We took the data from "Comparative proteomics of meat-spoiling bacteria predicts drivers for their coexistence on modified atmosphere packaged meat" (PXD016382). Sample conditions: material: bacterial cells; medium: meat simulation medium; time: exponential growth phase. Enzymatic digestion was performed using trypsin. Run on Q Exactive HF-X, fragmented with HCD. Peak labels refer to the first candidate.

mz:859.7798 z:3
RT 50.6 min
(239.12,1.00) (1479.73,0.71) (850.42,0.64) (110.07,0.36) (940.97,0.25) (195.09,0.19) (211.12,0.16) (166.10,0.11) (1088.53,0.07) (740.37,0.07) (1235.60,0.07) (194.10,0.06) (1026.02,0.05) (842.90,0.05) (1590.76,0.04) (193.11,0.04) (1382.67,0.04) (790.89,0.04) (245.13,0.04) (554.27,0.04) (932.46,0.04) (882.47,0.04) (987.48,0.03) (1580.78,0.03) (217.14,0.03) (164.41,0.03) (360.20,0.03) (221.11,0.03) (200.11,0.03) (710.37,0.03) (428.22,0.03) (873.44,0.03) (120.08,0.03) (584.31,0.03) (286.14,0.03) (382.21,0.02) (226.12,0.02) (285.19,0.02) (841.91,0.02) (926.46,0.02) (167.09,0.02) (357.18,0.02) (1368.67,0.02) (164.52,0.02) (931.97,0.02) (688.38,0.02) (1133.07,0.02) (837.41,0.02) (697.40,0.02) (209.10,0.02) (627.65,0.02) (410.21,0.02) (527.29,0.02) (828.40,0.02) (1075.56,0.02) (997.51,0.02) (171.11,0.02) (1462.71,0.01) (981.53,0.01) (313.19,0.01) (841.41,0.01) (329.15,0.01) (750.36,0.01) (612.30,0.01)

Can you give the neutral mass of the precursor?
2576.318 Da, where the mass equals 3 times (m/z − 1.00728).

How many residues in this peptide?
27 residues long.

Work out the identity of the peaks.
360.20 -> y4 | 688.38 -> y7 +TNI | 882.47 -> y9 +GH | 981.53 -> y10 +V | 1368.67 -> y14 | 750.36 -> y15^2+ +M | 842.90 -> y17^2+ +GQ | 940.97 -> y19^2+ +PV | 997.51 -> y20^2+ +L | 1026.02 -> y21^2+ +G | 1075.56 -> y22^2+ +V | 1133.07 -> y23^2+ +D | 200.11 -> b3 +AAG | 313.19 -> b4 +L | 428.22 -> b5 +D | 527.29 -> b6 +V | 584.31 -> b7 +G | 697.40 -> b8 +L | 931.97 -> y19-H2O^2+ | 932.46 -> y19-NH3^2+ | 410.21 -> b5-H2O | 987.48 -> b21-NH3^2+ | 285.19 -> a4 | 286.14 -> internal-GLD | 357.18 -> internal-AGLD | 382.21 -> internal-PVGQ | 110.07 -> immonium H

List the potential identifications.
1. AAGLDVGLPVGQMGNSEVGHTNIGAGR 0.99

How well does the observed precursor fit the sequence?
The calculated m/z equals 859.7661; accordingly, the error equals +15.9 ppm.

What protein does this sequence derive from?
2,3-bisphosphoglycerate-independent phosphoglycerate mutase (gpmI, A0AAW9K1F3, Carnobacterium maltaromaticum), residues 47 to 73.